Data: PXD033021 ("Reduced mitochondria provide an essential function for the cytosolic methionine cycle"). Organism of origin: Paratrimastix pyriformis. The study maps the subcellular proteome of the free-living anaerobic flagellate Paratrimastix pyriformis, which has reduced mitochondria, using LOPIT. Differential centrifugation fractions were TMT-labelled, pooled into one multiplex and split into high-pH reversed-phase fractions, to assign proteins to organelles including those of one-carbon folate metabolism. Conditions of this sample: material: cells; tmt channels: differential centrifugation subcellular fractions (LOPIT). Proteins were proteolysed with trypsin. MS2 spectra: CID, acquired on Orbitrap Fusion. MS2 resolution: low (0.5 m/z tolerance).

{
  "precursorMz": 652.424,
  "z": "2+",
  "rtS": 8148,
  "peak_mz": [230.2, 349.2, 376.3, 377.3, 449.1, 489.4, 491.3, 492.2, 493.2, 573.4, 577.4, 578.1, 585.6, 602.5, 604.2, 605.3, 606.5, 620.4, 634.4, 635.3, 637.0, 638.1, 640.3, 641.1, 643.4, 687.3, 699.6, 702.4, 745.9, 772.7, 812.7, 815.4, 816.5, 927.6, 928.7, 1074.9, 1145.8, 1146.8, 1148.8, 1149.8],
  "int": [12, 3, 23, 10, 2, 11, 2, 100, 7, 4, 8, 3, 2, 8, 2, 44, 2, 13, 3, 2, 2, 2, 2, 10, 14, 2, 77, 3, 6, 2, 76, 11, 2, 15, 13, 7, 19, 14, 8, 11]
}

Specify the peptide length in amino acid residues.
Its length is 7 residues.

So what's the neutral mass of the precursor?
1302.833 Da [(m/z − 1.00728) × 2].

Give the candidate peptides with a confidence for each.
1. [TMT6plex]-FDLPLLK[TMT6plex] | 0.99

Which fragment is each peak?
492.2 -> b2, 699.6 -> y4, 812.7 -> y5, 605.3 -> b3, 376.3 -> y1, 927.6 -> y6, 643.4 -> prec-H2O++, 489.4 -> y2, 377.3 -> b1, 602.5 -> y3, 577.4 -> a3, 493.2 -> b2 13C, 349.2 -> a1, 702.4 -> b4, 585.6 -> y3-NH3, 606.5 -> b3 13C